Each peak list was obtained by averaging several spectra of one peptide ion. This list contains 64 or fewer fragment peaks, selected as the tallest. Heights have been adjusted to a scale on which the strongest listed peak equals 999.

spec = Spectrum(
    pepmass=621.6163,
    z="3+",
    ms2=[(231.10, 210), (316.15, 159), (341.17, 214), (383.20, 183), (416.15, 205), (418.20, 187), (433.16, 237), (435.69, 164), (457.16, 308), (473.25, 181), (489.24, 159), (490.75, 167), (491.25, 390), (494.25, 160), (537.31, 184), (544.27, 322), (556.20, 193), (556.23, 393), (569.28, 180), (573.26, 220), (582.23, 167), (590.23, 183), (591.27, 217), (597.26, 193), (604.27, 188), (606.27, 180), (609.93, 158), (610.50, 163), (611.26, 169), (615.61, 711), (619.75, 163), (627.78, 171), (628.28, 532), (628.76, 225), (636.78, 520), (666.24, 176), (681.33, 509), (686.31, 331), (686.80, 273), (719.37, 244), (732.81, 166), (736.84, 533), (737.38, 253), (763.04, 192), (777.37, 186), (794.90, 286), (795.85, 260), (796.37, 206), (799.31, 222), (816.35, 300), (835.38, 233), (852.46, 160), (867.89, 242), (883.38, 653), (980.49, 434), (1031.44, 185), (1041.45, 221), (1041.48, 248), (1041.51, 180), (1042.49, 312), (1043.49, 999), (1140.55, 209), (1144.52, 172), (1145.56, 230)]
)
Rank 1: QFDTVQNFSDHYYAK, 0.99
PTMs: none; Formula: C85H115N21O27; Monoisotopic mass: 1861.8271 Da; Bond coverage: 9 of 14; Order not fixed by the main ion series: F2-D3, N7-F8, Y12-K15
Fragment annotation: 615.61 (parent-H2O(3+)), 883.38 (y7), 736.84 (y12(2+)), 628.28 (y10-NH3(2+)), 636.78 (y10(2+)), 681.33 (y5), 686.31 (y11(2+)), 544.27 (y4), 816.35 (b7-NH3), 686.80 (y11(2+) iso1), 867.89 (y14(2+)), 573.26 (b5-H2O), 591.27 (b5), 341.17 (y5(2+)), 796.37 (y6), 416.15 (int DHY), 1144.52 (y9), 627.78 (y10-H2O(2+)), 732.81 (b12-H2O(2+)), 316.15 (int DTV), 489.24 (int VQNF)

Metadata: This one is from Zea mays. MS2 fragmentation method: CID.